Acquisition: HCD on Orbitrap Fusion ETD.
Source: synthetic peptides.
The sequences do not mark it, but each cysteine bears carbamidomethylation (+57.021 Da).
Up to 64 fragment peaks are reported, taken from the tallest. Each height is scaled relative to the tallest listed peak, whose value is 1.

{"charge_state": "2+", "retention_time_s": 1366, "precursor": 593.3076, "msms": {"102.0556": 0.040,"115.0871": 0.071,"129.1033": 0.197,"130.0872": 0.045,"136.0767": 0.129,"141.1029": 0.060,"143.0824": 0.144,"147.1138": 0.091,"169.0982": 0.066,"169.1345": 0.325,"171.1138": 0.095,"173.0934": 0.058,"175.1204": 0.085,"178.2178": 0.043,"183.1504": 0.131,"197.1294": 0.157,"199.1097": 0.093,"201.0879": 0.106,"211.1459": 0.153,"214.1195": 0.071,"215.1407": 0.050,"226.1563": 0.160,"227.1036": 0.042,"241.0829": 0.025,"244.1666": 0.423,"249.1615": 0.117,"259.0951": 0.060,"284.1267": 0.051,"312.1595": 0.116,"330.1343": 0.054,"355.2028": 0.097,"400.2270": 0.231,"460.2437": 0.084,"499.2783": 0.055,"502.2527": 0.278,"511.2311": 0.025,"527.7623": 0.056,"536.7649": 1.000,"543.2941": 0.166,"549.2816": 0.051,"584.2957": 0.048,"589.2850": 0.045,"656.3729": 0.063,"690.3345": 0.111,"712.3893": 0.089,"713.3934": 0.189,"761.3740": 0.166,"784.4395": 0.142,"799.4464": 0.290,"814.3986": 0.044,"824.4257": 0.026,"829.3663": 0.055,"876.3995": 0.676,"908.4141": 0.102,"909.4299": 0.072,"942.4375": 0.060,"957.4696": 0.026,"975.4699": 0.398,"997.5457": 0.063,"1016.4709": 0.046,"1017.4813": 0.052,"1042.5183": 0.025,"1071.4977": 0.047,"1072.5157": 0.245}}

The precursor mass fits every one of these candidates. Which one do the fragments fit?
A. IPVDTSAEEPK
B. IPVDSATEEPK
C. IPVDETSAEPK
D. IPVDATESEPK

D
b and y ions with a match: 10 for A, 10 for B, 9 for C and 12 for D.

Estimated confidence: 99%
Assignments: 102.0556 imm(E), 129.1033 y1-H2O, 130.0872 y1-NH3, 147.1138 y1, 169.1345 int PV-CO, 173.0934 int AT, 183.1504 a2, 197.1294 int PV, 199.1097 int EP-CO, 211.1459 b2, 226.1563 y2-H2O, 227.1036 int EP, 244.1666 y2, 312.1595 int PVD, 355.2028 y3-H2O, 460.2437 y4, 527.7623 y10-H2O(2+), 536.7649 y10(2+), 584.2957 p-H2O(2+), 589.2850 y5, 690.3345 y6, 761.3740 y7, 876.3995 y8, 942.4375 b9, 975.4699 y9, 1072.5157 y10